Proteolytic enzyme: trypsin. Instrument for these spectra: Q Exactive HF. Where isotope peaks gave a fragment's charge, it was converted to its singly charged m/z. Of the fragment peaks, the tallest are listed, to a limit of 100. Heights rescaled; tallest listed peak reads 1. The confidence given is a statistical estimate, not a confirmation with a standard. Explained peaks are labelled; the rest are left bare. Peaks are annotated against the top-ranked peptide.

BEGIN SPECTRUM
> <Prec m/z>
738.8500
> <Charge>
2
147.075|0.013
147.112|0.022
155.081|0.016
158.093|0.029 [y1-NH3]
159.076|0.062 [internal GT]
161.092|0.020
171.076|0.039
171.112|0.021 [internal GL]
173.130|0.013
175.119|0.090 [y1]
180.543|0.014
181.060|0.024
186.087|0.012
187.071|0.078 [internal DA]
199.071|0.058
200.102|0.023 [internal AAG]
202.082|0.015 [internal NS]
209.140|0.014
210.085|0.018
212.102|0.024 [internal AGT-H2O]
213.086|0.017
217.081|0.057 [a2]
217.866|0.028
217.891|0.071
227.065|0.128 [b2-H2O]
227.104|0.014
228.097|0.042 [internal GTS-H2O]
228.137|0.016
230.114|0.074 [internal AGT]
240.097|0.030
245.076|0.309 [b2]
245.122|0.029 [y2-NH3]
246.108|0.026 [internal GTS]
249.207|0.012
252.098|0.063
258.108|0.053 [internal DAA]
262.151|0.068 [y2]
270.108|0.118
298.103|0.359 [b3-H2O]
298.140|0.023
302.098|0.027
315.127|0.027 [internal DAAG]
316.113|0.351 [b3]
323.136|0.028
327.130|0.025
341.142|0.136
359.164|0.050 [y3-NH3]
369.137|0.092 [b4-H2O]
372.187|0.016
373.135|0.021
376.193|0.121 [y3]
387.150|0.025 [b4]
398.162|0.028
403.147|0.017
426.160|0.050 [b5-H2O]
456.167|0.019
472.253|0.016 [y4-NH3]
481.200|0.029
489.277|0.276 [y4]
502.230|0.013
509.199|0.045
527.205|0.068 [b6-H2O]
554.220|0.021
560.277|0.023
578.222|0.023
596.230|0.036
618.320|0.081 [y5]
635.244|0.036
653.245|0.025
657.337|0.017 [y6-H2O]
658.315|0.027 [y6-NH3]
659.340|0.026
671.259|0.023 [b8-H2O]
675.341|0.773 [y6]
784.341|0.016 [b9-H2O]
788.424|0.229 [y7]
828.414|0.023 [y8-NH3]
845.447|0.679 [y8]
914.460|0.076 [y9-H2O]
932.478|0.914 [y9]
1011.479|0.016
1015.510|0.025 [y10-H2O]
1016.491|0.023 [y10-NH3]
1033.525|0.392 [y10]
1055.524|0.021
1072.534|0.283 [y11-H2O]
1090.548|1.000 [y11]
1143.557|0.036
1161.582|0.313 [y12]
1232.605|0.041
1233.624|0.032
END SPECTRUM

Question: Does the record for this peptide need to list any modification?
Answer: None to report.

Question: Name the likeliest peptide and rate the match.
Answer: EDAAGTSGLGELNSR, 99%